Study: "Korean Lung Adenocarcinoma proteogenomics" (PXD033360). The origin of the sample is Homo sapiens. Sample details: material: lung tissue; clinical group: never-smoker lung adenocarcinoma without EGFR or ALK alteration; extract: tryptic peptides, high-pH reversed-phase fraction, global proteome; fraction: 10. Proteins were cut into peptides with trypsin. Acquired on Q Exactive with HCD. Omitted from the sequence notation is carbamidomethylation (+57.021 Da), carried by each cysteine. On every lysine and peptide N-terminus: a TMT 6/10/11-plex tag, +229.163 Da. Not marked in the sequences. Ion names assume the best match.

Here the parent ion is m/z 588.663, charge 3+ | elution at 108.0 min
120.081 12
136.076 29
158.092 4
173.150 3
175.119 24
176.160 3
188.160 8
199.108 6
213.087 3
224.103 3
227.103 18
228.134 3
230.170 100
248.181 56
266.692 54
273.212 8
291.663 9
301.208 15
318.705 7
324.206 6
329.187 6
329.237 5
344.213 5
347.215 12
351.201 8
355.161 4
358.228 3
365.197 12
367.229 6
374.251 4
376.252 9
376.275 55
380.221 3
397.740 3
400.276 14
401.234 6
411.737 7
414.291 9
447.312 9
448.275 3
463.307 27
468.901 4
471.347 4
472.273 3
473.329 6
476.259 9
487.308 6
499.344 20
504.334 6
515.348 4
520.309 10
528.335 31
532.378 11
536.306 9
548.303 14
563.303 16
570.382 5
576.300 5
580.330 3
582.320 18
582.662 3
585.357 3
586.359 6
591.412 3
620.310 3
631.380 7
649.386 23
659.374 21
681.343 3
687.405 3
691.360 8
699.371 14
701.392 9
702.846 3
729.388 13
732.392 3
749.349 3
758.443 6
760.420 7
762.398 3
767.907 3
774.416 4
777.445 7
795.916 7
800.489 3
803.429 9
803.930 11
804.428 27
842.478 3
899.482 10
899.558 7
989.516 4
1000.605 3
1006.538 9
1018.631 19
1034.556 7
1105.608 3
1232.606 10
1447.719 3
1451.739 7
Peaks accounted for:
- 230.170: cleaved tag
- 266.692: y(2)++
- 528.335: b(3)+
- 175.119: y(1)+
- 659.374: b(4)+
- 301.208: b(1)+
- 532.378: y(2)+
- 1232.606: b(9)+
- 414.291: b(2)+
- 1006.538: y(6)+
- 273.212: a(1)+
- 631.380: a(4)+
- 324.206: y(3)++
- 758.443: b(5)+
- 515.348: y(2)-NH3+
- 989.516: y(6)-NH3+
- 158.092: y(1)-NH3+
- 582.662: parent-H2O+++
- 1105.608: y(7)+
- 732.392: y(10)++
Proposed peptides:
* AINMVTEEDKR, 0.99
PTMs: only the fixed ones
Molecular formula: C69[13C]8H132N18[15N]2O24S
Theoretical neutral mass: 1762.9653 Da
Backbone bonds with an ion: 8 of 10
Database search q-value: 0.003
Organism: Homo sapiens
Stretches of unproven order: T6-E8